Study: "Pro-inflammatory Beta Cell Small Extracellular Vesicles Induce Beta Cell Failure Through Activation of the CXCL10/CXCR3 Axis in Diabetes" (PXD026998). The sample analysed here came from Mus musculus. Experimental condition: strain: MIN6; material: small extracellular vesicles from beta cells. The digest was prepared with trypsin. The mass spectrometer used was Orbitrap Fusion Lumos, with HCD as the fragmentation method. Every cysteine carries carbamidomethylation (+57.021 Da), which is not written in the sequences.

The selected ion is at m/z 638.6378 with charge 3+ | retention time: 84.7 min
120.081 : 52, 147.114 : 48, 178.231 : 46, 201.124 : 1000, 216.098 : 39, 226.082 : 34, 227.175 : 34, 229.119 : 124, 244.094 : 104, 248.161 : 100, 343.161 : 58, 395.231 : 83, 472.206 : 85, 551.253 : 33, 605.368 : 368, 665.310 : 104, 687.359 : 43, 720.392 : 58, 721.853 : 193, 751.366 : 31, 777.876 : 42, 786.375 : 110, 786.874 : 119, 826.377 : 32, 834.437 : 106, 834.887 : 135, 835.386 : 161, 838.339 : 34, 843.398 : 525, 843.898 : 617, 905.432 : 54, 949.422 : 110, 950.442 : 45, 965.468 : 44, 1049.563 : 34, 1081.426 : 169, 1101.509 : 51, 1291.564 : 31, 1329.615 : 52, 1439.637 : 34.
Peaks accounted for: none
Rank 1: no reliable match
Precursor neutral mass: 1912.892 Da